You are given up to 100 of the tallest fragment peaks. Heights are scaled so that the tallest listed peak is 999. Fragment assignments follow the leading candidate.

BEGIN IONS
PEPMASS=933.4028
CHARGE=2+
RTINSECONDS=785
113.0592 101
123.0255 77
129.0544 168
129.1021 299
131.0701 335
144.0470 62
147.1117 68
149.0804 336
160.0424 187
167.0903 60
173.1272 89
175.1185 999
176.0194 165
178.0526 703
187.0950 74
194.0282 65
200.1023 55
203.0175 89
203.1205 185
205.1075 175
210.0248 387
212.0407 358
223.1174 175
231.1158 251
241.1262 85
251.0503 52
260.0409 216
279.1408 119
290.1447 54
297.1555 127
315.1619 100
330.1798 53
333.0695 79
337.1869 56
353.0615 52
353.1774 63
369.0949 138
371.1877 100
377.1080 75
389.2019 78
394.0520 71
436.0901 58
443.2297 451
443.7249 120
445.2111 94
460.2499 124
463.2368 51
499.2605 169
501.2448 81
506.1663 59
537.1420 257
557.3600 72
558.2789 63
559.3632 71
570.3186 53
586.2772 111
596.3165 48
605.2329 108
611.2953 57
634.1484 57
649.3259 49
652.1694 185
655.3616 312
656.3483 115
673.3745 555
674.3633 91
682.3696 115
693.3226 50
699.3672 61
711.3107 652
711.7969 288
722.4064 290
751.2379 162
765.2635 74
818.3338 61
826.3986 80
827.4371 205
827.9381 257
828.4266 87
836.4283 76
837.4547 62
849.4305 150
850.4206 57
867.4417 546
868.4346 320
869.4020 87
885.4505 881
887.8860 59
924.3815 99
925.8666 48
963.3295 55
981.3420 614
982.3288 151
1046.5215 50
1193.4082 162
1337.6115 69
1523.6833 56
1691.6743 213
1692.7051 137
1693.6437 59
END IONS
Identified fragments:
ion	m/z
y1 +R	175.1185
y2 +D	290.1447
y4 +AV	460.2499
y6 +GR	673.3745
y8 +PD	885.4505
y8^2	443.2297
y14^2	818.3338
b2 +MV	231.1158
b3 +V	330.1798
b4 +D	445.2111
b5 +C[Carbamidomethyl]	605.2329
b6 +C[Carbamidomethyl]	765.2635
b8 +TD	981.3420
b10 +PD	1193.4082
b15	1691.6743
y6-H2O	655.3616
y6-NH3	656.3483
y8-H2O	867.4417
y8-NH3	868.4346
b8-H2O	963.3295
a2	203.1205
p-H2O^2	924.3815
internal C[Carbamidomethyl]TD	377.1080
internal DC[Carbamidomethyl]C[Carbamidomethyl]T	537.1420
internal PDGRAV	596.3165
Top candidate: MVVDC[Carbamidomethyl]C[Carbamidomethyl]TDPDGRAVDR
Chance of being right: 99%
PTMs: carbamidomethylation on C5 and carbamidomethylation on C6; Elemental formula: C72H120N24O28S3; Matched intensity: 40%; Bond coverage: 10 of 15; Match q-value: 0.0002; From protein: 85/88 kDa calcium-independent phospholipase A2 (Pla2g6, P97819); Protein's organism: Mus musculus; Observed mass: 1864.791 Da; Order taken from the database: M1-V2, T7-D8, P9-D10, G11-R12, A13-V14

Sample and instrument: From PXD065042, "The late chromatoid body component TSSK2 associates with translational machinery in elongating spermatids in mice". Sampled organism(s): Mus musculus. The sample: strain: C57BL/6; material: testis lysate; treatment: anti-TSSK2 immunoprecipitation; extract: co-immunoprecipitation on Protein G beads. enzyme=trypsin. Instrument: Q Exactive HF; fragmentation: HCD.